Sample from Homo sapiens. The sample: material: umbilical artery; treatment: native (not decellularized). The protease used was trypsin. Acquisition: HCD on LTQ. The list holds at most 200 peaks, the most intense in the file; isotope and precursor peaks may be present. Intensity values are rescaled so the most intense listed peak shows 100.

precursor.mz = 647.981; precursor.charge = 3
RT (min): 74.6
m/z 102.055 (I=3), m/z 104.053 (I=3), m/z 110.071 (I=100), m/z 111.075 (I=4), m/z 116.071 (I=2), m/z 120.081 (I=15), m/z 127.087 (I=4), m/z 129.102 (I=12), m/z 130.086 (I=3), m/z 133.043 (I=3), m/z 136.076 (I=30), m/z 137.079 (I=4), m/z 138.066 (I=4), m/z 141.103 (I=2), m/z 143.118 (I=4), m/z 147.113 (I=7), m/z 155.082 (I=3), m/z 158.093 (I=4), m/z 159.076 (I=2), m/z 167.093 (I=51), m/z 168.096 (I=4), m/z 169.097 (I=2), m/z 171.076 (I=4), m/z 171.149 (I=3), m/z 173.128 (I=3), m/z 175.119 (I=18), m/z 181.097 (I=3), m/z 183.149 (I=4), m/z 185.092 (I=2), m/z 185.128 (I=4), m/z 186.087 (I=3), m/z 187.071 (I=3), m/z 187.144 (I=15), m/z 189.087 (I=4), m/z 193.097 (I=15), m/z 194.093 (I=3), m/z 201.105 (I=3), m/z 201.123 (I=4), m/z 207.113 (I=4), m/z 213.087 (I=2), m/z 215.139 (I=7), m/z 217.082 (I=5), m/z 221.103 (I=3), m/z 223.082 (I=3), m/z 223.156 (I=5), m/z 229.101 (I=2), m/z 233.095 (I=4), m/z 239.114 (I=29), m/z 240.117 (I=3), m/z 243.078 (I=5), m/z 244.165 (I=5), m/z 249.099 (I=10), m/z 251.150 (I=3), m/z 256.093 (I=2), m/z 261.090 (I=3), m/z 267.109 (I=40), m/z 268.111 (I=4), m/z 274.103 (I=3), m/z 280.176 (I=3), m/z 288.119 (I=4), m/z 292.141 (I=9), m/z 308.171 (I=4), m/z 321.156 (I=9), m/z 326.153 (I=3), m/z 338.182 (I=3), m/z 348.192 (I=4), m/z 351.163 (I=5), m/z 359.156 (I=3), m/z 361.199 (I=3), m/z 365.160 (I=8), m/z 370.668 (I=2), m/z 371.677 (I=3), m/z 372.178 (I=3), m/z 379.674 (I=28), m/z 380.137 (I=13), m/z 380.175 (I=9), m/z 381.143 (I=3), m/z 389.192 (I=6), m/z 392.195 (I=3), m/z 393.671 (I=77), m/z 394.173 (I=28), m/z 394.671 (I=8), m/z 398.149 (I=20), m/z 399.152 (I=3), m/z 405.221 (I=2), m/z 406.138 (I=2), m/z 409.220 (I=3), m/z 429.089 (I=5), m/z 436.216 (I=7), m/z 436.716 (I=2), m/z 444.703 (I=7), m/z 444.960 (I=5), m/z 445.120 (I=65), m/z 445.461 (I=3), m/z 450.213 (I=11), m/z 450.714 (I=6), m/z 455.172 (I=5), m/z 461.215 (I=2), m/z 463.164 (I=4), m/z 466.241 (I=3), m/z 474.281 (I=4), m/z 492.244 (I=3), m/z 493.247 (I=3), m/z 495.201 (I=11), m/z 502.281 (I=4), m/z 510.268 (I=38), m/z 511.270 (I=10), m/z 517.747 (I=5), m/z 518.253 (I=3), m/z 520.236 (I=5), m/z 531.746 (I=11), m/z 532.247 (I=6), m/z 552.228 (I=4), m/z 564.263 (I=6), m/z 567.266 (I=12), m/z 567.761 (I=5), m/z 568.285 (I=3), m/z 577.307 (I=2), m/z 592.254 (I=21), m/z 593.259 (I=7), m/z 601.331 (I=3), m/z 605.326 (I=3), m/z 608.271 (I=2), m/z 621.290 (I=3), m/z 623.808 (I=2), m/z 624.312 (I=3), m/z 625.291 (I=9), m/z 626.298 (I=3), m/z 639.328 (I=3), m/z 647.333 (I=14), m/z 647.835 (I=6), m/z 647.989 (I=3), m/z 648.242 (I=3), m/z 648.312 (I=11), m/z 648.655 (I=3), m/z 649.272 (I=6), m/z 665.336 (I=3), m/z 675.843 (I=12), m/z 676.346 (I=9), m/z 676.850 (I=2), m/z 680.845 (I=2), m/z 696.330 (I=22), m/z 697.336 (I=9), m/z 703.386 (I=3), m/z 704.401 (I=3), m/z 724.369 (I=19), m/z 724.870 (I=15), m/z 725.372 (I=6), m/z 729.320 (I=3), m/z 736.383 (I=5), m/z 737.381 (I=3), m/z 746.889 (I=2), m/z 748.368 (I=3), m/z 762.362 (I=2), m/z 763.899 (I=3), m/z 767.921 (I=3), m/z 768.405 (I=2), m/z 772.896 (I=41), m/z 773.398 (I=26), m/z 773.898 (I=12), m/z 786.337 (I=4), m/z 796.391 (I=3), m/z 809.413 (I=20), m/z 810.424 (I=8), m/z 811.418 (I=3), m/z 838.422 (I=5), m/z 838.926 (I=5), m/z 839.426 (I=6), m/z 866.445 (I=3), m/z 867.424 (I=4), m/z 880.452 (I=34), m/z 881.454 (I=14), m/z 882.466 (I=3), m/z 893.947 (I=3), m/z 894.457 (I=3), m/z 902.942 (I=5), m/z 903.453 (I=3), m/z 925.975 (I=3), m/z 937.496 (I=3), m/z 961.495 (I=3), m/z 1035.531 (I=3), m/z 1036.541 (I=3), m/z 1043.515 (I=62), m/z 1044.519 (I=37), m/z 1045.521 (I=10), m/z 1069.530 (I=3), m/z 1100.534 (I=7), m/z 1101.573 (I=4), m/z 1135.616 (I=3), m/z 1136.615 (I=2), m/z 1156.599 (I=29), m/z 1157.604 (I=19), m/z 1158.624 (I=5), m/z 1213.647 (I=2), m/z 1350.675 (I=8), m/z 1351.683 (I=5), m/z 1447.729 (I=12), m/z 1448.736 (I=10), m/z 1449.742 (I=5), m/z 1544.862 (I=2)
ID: HEMPPH(+57.02)IYAIADTAYR - 90%
Mods: carbamidomethylation on H6 | Elemental formula: C87H128N24O25S | Monoisotopic mass: 1940.9203 Da | Explained intensity: 66% | Cleavages seen: 15 of 15 | Protein: Myosin-11 (MYH11, P35749)
Assigned peaks:
ion	m/z
imm E	102.055
imm M	104.053
imm H	110.071
imm H 13C	111.075
imm Y	136.076
imm Y 13C	137.079
y1-17	158.093
AD-28 internal	159.076
y1	175.119
AI internal	185.128
AD internal	187.071
DT-28 internal	189.087
MP-28 internal	201.105
DT internal	217.082
MP internal	229.101
EM-28 internal	233.095
a2	239.114
a2 13C	240.117
EM-18 internal	243.078
b2-18	249.099
EM internal	261.090
b2	267.109
b2 13C	268.111
H(+57.02)I-28 internal	280.176
ADT internal	288.119
PH(+57.02) internal	292.141
H(+57.02)I internal	308.171
y2-17	321.156
MPP internal	326.153
y2	338.182
IYA internal	348.192
ADTA internal	359.156
b3-18	380.137
b3-18 13C	381.143
PPH(+57.02) internal	389.192
y3-17	392.195
b6(2+)	393.671
b6(2+) 13C	394.173
b6(2+) 13C2	394.671
b3	398.149
b3 13C	399.152
PH(+57.02)I internal	405.221
y3	409.220
b7(2+)	450.213
b7(2+) 13C	450.714
b4	495.201
y4	510.268
y4 13C	511.270
MPPH(+57.02) internal	520.236
b8(2+)	531.746
b8(2+) 13C	532.247
a5	564.263
b9(2+)	567.266
PH(+57.02)IY internal	568.285
b5	592.254
b5 13C	593.259
y5-17	608.271
b10(2+)	623.808
b10(2+) 13C	624.312
y5	625.291
y5 13C	626.298
PH(+57.02)IYA internal	639.328
PPH(+57.02)IY internal	665.336
y11(2+)	675.843
y11(2+) 13C	676.346
y11(2+) 13C2	676.850
y6	696.330
y6 13C	697.336
y12(2+)	724.369
y12(2+) 13C	724.870
y12(2+) 13C2	725.372
y13(2+)	772.896
y13(2+) 13C	773.398
y13(2+) 13C2	773.898
b6	786.337
y7	809.413
y14(2+)	838.422
y14(2+) 13C	838.926
y14(2+) 13C2	839.426
y8	880.452
y8 13C	881.454
y8 13C2	882.466
y15(2+)	902.942
y9	1043.515
y9 13C	1044.519
y9 13C2	1045.521
y10	1156.599
y10 13C	1157.604
y11	1350.675
y11 13C	1351.683
y12	1447.729
y12 13C	1448.736
y12 13C2	1449.742